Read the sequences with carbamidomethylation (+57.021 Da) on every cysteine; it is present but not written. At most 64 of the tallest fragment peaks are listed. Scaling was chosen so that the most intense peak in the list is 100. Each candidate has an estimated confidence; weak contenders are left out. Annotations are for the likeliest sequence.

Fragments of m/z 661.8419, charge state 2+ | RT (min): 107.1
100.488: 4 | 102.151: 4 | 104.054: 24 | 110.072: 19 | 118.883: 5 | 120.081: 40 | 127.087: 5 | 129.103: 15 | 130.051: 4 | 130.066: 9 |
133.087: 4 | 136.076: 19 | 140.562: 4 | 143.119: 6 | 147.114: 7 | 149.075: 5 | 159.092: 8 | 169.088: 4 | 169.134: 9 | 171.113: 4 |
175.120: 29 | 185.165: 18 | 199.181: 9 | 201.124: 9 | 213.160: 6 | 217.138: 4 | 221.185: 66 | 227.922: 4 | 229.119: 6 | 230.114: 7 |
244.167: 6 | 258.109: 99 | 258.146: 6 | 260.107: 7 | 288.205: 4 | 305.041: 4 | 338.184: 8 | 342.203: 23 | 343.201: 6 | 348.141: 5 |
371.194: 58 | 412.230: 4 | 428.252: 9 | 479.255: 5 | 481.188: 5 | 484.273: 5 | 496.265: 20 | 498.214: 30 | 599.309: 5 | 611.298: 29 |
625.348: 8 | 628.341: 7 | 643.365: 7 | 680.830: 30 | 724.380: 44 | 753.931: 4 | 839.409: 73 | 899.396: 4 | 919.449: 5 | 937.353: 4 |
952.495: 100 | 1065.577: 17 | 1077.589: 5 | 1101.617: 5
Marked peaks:
immonium Y: 136.076
y1: 175.120
int VI-CO: 185.165
int ID-CO: 201.124
int VI: 213.160
int ID: 229.119
a2: 230.114
b2: 258.109
y2: 338.184
int IID: 342.203
a3: 343.201
b3: 371.194
y3-NH3: 481.188
b4: 484.273
y3: 498.214
b5: 599.309
y4: 611.298
y5: 724.380
y6: 839.409
y7: 952.495
y8: 1065.577
Peptide: [Carbamyl]-DVIIDLLCYR
Confidence: confident
Other candidates: nothing close
Mods: carbamylation on the N-terminus | Formula: C58H95N15O18S | Precursor error: -0.6 ppm | Intensity explained: 59% | Bond coverage: 8 of 9 | Measured neutral mass: 1321.669 Da

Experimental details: Species: Homo sapiens. Peptides were generated by digestion with trypsin. The spectra were recorded with HCD fragmentation.